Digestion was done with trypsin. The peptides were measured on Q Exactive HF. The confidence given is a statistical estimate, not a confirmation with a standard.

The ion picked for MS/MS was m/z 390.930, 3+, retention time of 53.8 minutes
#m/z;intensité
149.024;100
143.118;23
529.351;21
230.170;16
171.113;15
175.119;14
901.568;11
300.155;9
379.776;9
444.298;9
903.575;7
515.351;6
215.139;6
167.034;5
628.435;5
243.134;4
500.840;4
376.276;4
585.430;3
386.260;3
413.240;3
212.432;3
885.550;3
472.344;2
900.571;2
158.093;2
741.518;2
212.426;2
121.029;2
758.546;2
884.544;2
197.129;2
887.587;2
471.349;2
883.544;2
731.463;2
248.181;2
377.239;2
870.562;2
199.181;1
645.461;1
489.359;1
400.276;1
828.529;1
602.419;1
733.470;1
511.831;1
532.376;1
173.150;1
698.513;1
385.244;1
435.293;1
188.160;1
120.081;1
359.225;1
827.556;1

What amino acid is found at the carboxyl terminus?
R (arginine).

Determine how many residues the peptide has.
8 residues.

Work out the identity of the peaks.
y1 +R (175.119), y2 +K[+229.1629] (532.376), y3 +I (645.461), y4 +I (758.546), y4++ (379.776), y5 +E (887.587), y5++ (444.298), y6++ +I (500.840), y7++ +G (529.351), b2 +IG (171.113), b4 +IE (413.240), y1-NH3 (158.093), y2-NH3 (515.351), y3-NH3 (628.435), y4-NH3 (741.518), y5-NH3 (870.562), y5-H2O++ (435.293), a2 (143.118), a4 (385.244), GIE internal (300.155), tag ion (230.170)

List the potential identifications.
IGIEIIK[+229.1629]R, secure

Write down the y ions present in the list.
y1, y2, y3, y4, y5, y6 and y7.

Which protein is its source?
60 kDa heat shock protein, mitochondrial (Hspd1, P63038), residues 463 to 470.

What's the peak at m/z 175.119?
m/z 175.119 represents y1, namely the last residue (R), charge 1+.